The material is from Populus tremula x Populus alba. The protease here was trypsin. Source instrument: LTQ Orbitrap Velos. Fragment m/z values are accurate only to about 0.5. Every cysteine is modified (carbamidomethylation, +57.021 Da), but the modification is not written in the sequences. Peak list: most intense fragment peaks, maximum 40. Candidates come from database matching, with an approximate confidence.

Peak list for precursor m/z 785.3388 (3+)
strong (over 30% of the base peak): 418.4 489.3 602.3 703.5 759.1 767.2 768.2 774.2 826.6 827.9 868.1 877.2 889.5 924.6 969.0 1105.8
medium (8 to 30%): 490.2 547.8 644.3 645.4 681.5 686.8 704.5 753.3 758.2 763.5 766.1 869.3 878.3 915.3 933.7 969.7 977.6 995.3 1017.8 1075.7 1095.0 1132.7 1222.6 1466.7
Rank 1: M[+15.9949]AFDYYASGAEDQWTLAENR, 0.99
Molecular formula: C103H144N26O36S
Theoretical neutral mass: 2352.9957 Da
Backbone bonds with an ion: 9 of 19
Order not shown by the fragments: M1-F3, D4-Y5, A7-E11, D12-Q13, E18-R20
Peak annotations:
418.4,y3+
489.3,y4+
602.3,y5+
703.5,y6+
889.5,y7+
1132.7,y9+
774.2,y14++
995.3,y17++
644.3,b5+
1222.6,b11+
826.6,b14++
877.2,b15++
933.7,b16++
969.0,b17++
1095.0,y19-H2O++
868.1,b15-H2O++
924.6,b16-H2O++
490.2,y4+ isotope
704.5,y6+ isotope